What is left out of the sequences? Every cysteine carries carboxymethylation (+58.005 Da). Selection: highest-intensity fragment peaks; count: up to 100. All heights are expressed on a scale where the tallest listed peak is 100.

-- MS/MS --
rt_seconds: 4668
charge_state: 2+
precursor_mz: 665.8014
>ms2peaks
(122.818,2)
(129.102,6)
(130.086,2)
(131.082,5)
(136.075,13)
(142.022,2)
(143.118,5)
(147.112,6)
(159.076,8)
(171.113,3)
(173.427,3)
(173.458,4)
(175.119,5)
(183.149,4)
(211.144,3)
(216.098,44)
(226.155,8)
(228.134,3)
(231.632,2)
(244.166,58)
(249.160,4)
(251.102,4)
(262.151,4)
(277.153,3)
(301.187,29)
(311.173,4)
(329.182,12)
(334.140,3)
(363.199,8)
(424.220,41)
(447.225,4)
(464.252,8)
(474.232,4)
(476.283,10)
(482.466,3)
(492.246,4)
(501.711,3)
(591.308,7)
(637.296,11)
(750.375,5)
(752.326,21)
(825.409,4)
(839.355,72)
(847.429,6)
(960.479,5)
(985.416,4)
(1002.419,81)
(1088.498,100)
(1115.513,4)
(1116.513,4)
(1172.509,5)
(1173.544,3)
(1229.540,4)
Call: TGGLYSCDITSR
Match confidence: 99%
Molecular formula: C54H87N15O22S | Mass error: +0.9 ppm | Intensity explained: 56% | Bond coverage: 11 of 11 | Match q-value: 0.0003 | Protein: Integrin alpha-6 (Itga6, Q61739) | Residues: 80-91 | Taxon: Mus musculus | Neutral mass: 1329.588 Da | Residues the ladder does not order: none
Annotation: 1002.419 is y8, 839.355 is y7, 216.098 is b3, 301.187 is a4, 752.326 is y6, 136.075 is imm. Y, 329.182 is b4, 476.283 is y4, 159.076 is b2, 464.252 is a5, 363.199 is y3, 591.308 is y5, 143.118 is int(GL-28), 175.119 is y1, 131.082 is a2, 249.160 is int(LY-28), 1116.513 is y9 iso1, 311.173 is b4-18, 262.151 is y2, 1115.513 is y9, 251.102 is int(YS), 1229.540 is y11, 474.232 is b5-18, 492.246 is b5, 501.711 is y8^2, 228.134 is int(GGL), 277.153 is int(LY), 171.113 is int(GL)

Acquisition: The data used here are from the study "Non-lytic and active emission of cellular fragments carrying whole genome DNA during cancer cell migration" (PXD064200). Sample species: Mus musculus. The study characterises large non-lytic cellular fragments, termed motile vesicles (MoVes), released by migrating cancer cells, and asks whether they carry genomic DNA and distinct proteins. Vesicle proteins isolated from the conditioned medium of mouse 4T1 breast cancer cells were profiled by LC-MS/MS. Only one run is deposited here, so no comparisons are supported. The enzyme used for digestion was trypsin. The measurements were made on Orbitrap Fusion.